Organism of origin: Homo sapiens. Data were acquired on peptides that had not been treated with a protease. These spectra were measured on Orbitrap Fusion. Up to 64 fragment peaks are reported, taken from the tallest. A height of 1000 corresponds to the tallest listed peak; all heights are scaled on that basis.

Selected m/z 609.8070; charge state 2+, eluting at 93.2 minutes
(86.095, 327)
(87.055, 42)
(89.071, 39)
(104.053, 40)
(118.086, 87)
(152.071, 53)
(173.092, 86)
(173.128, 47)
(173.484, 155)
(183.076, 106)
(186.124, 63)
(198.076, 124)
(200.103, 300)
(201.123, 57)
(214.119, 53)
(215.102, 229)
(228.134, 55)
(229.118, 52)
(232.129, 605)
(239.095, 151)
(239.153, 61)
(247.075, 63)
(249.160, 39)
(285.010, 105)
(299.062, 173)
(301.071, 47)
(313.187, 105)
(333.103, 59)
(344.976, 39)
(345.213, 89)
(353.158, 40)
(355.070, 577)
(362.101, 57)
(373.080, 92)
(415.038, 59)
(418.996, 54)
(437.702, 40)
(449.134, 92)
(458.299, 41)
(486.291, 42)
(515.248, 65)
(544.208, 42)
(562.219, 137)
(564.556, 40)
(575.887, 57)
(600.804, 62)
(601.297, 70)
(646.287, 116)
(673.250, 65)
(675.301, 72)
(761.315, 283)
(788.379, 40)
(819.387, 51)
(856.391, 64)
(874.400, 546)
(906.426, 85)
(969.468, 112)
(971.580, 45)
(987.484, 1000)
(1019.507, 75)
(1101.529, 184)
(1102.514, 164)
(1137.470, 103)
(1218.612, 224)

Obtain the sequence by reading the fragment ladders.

The 2+ precursor at m/z 609.8070 corresponds to a neutral mass of 1217.599 Da.

We read the y series from the C-terminus, starting from water plus a proton (19.018):
y1 118.086: +99.068 = V
y2 232.129: +114.043 = N
y3 345.213: +113.084 = L/I
y4 458.299: +113.086 = L/I
y ion 819.387: +361.088 = residues not identified by this step
y ion 906.426: +87.039 = S
y ion 1019.507: +113.081 = L/I
Step from the final y ion to the whole peptide (MH+): 199.10 = possibly A + Q

Reading the b ions from the N-terminus, with a proton (1.007) as the start:
b2 200.103: +199.096 = possibly A + Q
b3 313.187: +113.084 = L/I
b5 515.248: +202.061 = possibly A + M, or C + V, or D + S
b6 646.287: +131.039 = M
b7 761.315: +115.028 = D
b8 874.400: +113.085 = L/I
b9 987.484: +113.084 = L/I
b10 1101.529: +114.045 = N
Mass difference, last b ion to MH+ minus H2O: 99.07 = V

Across the two ladders, b 515.248 to the complement of y 819.387: 115.02 = D

These steps get as far as [199.096]LSDMDLLNV, leaving the gaps open. Mass does not tell L from I, so L stands for either.

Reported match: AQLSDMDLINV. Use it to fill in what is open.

AQ accounts for the 199.096 gap (calc. 199.096).
Calculated mass 1217.596 Da; observed 1217.599 Da.

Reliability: confident, 99%
Labelled peaks: b9 at 987.484, y2 at 232.129, b8 at 874.400, Imm-L/I at 86.095, b2 at 200.103, b7 at 761.315, y2-NH3 at 215.102, p at 1218.612, b10 at 1101.529, b6 at 646.287, b9-H2O at 969.468, b2-NH3 at 183.076, b3 at 313.187, internal SDMD at 449.134, y3 at 345.213, y1 at 118.086, y8 at 906.426, y9 at 1019.507, p-NH3++ at 601.297, b5 at 515.248, b8-H2O at 856.391, internal DM at 247.075, p-H2O++ at 600.804, internal LS at 201.123, internal DMD at 362.101, internal IN at 228.134, y2-H2O at 214.119, internal DL at 229.118, y7 at 819.387, internal LS-CO at 173.128, Imm-N at 87.055, y4 at 458.299, Imm-M at 104.053